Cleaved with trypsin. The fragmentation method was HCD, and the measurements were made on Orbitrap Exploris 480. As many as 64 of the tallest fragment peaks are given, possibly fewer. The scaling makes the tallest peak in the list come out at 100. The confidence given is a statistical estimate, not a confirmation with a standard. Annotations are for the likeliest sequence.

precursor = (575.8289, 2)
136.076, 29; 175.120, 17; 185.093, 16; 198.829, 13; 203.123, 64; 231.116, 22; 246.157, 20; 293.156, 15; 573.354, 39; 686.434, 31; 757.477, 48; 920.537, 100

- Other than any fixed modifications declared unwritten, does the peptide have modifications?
  Nope.

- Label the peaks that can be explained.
  y1 175.120 | y4 573.354 | y5 686.434 | y6 757.477 | y7 920.537 | b2 231.116 | a2 203.123 | Imm-Y 136.076

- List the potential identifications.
  MVYALWVIR (prob. 99%)

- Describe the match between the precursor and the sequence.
  theoretical_mz=575.8257; error=+5.5 ppm.

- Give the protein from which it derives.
  Chorismate dehydratase (mqnA, A0A1M6J657, Desulfofundulus thermosubterraneus), residues 181 to 189.

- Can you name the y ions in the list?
  y1, y4, y5, y6 and y7.

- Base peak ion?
  Peak at m/z 920.537, assigned y7: the last 7 residues (YALWVIR), charge 1+.